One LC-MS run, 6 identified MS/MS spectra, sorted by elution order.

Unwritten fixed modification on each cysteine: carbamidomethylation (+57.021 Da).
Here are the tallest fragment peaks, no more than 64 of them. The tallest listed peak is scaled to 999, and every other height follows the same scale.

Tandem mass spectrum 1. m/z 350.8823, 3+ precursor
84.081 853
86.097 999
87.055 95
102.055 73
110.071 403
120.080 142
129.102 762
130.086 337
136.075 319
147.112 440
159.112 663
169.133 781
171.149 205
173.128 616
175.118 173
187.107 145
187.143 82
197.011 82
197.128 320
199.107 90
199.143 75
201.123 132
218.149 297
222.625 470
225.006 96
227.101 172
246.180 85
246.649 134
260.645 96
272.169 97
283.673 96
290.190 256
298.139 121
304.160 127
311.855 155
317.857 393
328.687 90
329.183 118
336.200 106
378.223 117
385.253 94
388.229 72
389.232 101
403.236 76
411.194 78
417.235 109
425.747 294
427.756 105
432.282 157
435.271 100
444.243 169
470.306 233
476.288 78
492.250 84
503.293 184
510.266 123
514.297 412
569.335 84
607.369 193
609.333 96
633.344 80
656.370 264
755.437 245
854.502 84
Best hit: VPVVSHSVVK (99%)
PTMs: none
Error: +1.7 ppm
Organism: Drosophila melanogaster
Order not shown by the fragments: none
Annotated peaks:
84.081 853 imm(K-NH3)
86.097 999 unknown
87.055 95 unknown
102.055 73 unknown
110.071 403 imm(H)
120.080 142 unknown
129.102 762 y1-H2O
130.086 337 y1-NH3
136.075 319 unknown
147.112 440 y1
159.112 663 unknown
169.133 781 a2
171.149 205 unknown
173.128 616 y3++
175.118 173 unknown
187.107 145 unknown
187.143 82 unknown
197.011 82 unknown
197.128 320 b2
199.107 90 unknown
199.143 75 unknown
201.123 132 unknown
218.149 297 unknown
222.625 470 unknown
225.006 96 unknown
227.101 172 unknown
246.180 85 y2
246.649 134 unknown
260.645 96 unknown
272.169 97 unknown
283.673 96 unknown
290.190 256 unknown
298.139 121 unknown
304.160 127 unknown
311.855 155 unknown
317.857 393 y9+++
328.687 90 y6++
329.183 118 unknown
336.200 106 unknown
378.223 117 y7++
385.253 94 unknown
388.229 72 unknown
389.232 101 unknown
403.236 76 unknown
411.194 78 internal-VSHS
417.235 109 unknown
425.747 294 unknown
427.756 105 y8++
432.282 157 y4
435.271 100 unknown
444.243 169 unknown
470.306 233 unknown
476.288 78 y9++
492.250 84 unknown
503.293 184 unknown
510.266 123 unknown
514.297 412 unknown
569.335 84 y5
607.369 193 unknown
609.333 96 unknown
633.344 80 unknown
656.370 264 y6
755.437 245 y7
854.502 84 y8

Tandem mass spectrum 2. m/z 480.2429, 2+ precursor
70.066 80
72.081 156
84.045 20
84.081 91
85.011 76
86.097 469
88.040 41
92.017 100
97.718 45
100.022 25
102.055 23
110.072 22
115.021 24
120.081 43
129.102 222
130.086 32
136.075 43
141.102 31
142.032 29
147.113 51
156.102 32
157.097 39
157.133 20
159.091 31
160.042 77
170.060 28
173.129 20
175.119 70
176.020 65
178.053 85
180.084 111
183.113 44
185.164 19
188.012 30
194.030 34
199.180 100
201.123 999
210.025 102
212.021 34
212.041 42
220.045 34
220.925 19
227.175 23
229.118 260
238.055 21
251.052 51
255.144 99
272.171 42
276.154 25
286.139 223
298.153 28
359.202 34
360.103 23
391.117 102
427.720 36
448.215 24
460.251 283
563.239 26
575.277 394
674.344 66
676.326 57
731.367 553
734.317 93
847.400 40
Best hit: DLGVDTSPR (99%)
PTMs: none
Error: -0.8 ppm
Organism: Drosophila melanogaster
Order not shown by the fragments: D1-L2
Annotated peaks:
70.066 80 imm(P)
72.081 156 imm(V)
84.045 20 unknown
84.081 91 unknown
85.011 76 unknown
86.097 469 imm(L/I)
88.040 41 a1
92.017 100 unknown
97.718 45 unknown
100.022 25 unknown
102.055 23 unknown
110.072 22 unknown
115.021 24 unknown
120.081 43 unknown
129.102 222 internal-GV-CO
130.086 32 unknown
136.075 43 unknown
141.102 31 unknown
142.032 29 unknown
147.113 51 unknown
156.102 32 unknown
157.097 39 internal-GV
157.133 20 unknown
159.091 31 unknown
160.042 77 unknown
170.060 28 unknown
173.129 20 unknown
175.119 70 y1
176.020 65 unknown
178.053 85 unknown
180.084 111 unknown
183.113 44 unknown
185.164 19 unknown
188.012 30 unknown
194.030 34 unknown
199.180 100 unknown
201.123 999 a2
210.025 102 unknown
212.021 34 unknown
212.041 42 unknown
220.045 34 unknown
220.925 19 unknown
227.175 23 unknown
229.118 260 b2
238.055 21 unknown
251.052 51 unknown
255.144 99 y2-NH3
272.171 42 y2
276.154 25 unknown
286.139 223 b3
298.153 28 unknown
359.202 34 y3
360.103 23 unknown
391.117 102 unknown
427.720 36 unknown
448.215 24 unknown
460.251 283 y4
563.239 26 unknown
575.277 394 y5
674.344 66 y6
676.326 57 unknown
731.367 553 y7
734.317 93 unknown
847.400 40 unknown

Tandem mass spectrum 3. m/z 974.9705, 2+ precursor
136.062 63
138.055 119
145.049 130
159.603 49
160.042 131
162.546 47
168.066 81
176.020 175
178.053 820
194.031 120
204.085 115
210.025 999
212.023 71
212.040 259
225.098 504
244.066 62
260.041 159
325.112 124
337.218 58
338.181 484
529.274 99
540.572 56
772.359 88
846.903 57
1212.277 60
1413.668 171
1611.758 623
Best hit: SHLPTPTNTLDNEPQER (90%)
PTMs: none
Error: -1.1 ppm
Organism: Drosophila melanogaster
Order not shown by the fragments: S1-H2, P4-T5, P6-D11, N12-E13, P14-R17
Annotated peaks:
136.062 63 unknown
138.055 119 unknown
145.049 130 unknown
159.603 49 unknown
160.042 131 unknown
162.546 47 unknown
168.066 81 unknown
176.020 175 unknown
178.053 820 unknown
194.031 120 unknown
204.085 115 unknown
210.025 999 unknown
212.023 71 unknown
212.040 259 unknown
225.098 504 b2
244.066 62 unknown
260.041 159 unknown
325.112 124 unknown
337.218 58 unknown
338.181 484 b3
529.274 99 y4
540.572 56 unknown
772.359 88 y6
846.903 57 unknown
1212.277 60 unknown
1413.668 171 y12
1611.758 623 y14

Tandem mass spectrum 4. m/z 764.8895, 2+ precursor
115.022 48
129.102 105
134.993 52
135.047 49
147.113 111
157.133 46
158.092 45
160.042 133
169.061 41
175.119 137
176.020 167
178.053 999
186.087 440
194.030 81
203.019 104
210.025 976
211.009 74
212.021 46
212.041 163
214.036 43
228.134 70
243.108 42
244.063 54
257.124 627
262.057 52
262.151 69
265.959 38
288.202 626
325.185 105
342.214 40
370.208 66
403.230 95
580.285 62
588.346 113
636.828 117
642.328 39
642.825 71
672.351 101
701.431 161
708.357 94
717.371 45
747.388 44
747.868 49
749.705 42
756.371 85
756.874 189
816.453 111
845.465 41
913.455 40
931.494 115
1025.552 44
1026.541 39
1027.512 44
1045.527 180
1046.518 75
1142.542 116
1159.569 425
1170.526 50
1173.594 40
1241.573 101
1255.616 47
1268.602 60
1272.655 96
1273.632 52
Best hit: ANALNNDDLGKDLR (99%)
PTMs: none
Error: +0.2 ppm
Organism: Drosophila melanogaster
Order not shown by the fragments: A1-N2, N6-D7, G10-K11
Annotated peaks:
115.022 48 unknown
129.102 105 unknown
134.993 52 unknown
135.047 49 unknown
147.113 111 unknown
157.133 46 unknown
158.092 45 a2
160.042 133 unknown
169.061 41 b2-NH3
175.119 137 y1
176.020 167 unknown
178.053 999 unknown
186.087 440 b2
194.030 81 unknown
203.019 104 unknown
210.025 976 unknown
211.009 74 unknown
212.021 46 unknown
212.041 163 unknown
214.036 43 unknown
228.134 70 internal-LN
243.108 42 unknown
244.063 54 unknown
257.124 627 b3
262.057 52 unknown
262.151 69 unknown
265.959 38 unknown
288.202 626 y2
325.185 105 unknown
342.214 40 a4
370.208 66 b4
403.230 95 y3
580.285 62 y10++
588.346 113 y5
636.828 117 y11++
642.328 39 unknown
642.825 71 unknown
672.351 101 y12++
701.431 161 y6
708.357 94 unknown
717.371 45 unknown
747.388 44 unknown
747.868 49 unknown
749.705 42 unknown
756.371 85 parent-NH3++
756.874 189 unknown
816.453 111 y7
845.465 41 unknown
913.455 40 unknown
931.494 115 unknown
1025.552 44 unknown
1026.541 39 unknown
1027.512 44 y9-H2O
1045.527 180 y9
1046.518 75 unknown
1142.542 116 y10-NH3
1159.569 425 y10
1170.526 50 unknown
1173.594 40 unknown
1241.573 101 b12
1255.616 47 y11-NH3
1268.602 60 unknown
1272.655 96 y11
1273.632 52 unknown

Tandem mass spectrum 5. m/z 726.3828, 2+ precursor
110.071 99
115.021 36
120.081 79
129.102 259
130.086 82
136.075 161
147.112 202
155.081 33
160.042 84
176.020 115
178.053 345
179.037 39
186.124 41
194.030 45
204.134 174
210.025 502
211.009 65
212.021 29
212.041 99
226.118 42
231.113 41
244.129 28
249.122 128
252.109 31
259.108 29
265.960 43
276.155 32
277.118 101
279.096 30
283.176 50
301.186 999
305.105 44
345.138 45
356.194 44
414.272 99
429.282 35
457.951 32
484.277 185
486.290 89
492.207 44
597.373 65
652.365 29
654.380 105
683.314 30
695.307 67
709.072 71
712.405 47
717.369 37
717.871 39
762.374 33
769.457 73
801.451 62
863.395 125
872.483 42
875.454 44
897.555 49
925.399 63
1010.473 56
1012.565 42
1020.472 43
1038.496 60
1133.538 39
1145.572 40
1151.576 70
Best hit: EFYDKGGQILPGK (99%)
PTMs: none
Error: +3.7 ppm
Organism: Drosophila melanogaster
Order not shown by the fragments: E1-F2, G6-Q8
Annotated peaks:
110.071 99 unknown
115.021 36 unknown
120.081 79 imm(F)
129.102 259 y1-H2O
130.086 82 y1-NH3
136.075 161 imm(Y)
147.112 202 y1
155.081 33 internal-PG
160.042 84 unknown
176.020 115 unknown
178.053 345 unknown
179.037 39 unknown
186.124 41 y2-H2O
194.030 45 unknown
204.134 174 y2
210.025 502 unknown
211.009 65 unknown
212.021 29 unknown
212.041 99 unknown
226.118 42 unknown
231.113 41 unknown
244.129 28 internal-DK
249.122 128 a2
252.109 31 unknown
259.108 29 b2-H2O
265.960 43 unknown
276.155 32 unknown
277.118 101 b2
279.096 30 internal-YD
283.176 50 y3-H2O
301.186 999 y3
305.105 44 unknown
345.138 45 unknown
356.194 44 internal-GGQI
414.272 99 y4
429.282 35 unknown
457.951 32 unknown
484.277 185 unknown
486.290 89 unknown
492.207 44 unknown
597.373 65 unknown
652.365 29 unknown
654.380 105 unknown
683.314 30 b5
695.307 67 unknown
709.072 71 unknown
712.405 47 unknown
717.369 37 parent-H2O++
717.871 39 parent-NH3++
762.374 33 unknown
769.457 73 y8
801.451 62 unknown
863.395 125 unknown
872.483 42 unknown
875.454 44 unknown
897.555 49 y9
925.399 63 b8
1010.473 56 unknown
1012.565 42 y10
1020.472 43 b9-H2O
1038.496 60 b9
1133.538 39 unknown
1145.572 40 unknown
1151.576 70 b10

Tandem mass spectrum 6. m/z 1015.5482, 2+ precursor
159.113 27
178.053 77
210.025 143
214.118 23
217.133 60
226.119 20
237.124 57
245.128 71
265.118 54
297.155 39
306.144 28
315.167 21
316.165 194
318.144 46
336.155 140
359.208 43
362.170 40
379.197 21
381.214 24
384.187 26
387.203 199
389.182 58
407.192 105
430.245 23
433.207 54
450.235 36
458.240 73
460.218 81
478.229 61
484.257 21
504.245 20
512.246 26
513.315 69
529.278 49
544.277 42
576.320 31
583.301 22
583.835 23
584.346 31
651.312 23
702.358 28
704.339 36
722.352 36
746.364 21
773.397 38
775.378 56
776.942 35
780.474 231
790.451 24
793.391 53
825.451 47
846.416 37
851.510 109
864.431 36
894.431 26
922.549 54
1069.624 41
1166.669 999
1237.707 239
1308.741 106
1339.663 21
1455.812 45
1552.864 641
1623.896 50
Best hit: TYAAAPFAAPFAAPVAPVAAR (99%)
PTMs: none
Error: +1.6 ppm
Organism: Drosophila melanogaster
Order not shown by the fragments: T1-Y2, P14-V15, P17-R21
Annotated peaks:
159.113 27 unknown
178.053 77 unknown
210.025 143 unknown
214.118 23 internal-AAA
217.133 60 internal-PF-CO
226.119 20 unknown
237.124 57 a2
245.128 71 internal-PF
265.118 54 b2
297.155 39 unknown
306.144 28 internal-YAA
315.167 21 unknown
316.165 194 internal-APF
318.144 46 b3-H2O
336.155 140 b3
359.208 43 unknown
362.170 40 unknown
379.197 21 a4
381.214 24 unknown
384.187 26 unknown
387.203 199 internal-AAPF
389.182 58 b4-H2O
407.192 105 b4
430.245 23 unknown
433.207 54 unknown
450.235 36 a5
458.240 73 unknown
460.218 81 b5-H2O
478.229 61 b5
484.257 21 internal-PFAAP
504.245 20 unknown
512.246 26 unknown
513.315 69 y5
529.278 49 unknown
544.277 42 unknown
576.320 31 unknown
583.301 22 unknown
583.835 23 y12++
584.346 31 y6
651.312 23 unknown
702.358 28 unknown
704.339 36 b7-H2O
722.352 36 b7
746.364 21 unknown
773.397 38 unknown
775.378 56 b8-H2O
776.942 35 y16++
780.474 231 y8
790.451 24 unknown
793.391 53 b8
825.451 47 unknown
846.416 37 b9-H2O
851.510 109 y9
864.431 36 b9
894.431 26 unknown
922.549 54 y10
1069.624 41 y11
1166.669 999 y12
1237.707 239 y13
1308.741 106 y14
1339.663 21 unknown
1455.812 45 y15
1552.864 641 y16
1623.896 50 y17

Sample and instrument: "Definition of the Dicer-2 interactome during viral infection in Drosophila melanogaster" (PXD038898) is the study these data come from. The origin of the sample is Drosophila melanogaster. Whole flies lysed, anti-GFP immunoprecipitation (uMACS), methanol/ammonium acetate precipitation, reduction-alkylation, trypsin digestion; nanoLC C18 reversed-phase, Q Exactive Plus, positive mode DDA, HCD; spectral counting. Experimental condition: material: whole adult flies; extract: anti-GFP immunoprecipitate. Digest: trypsin.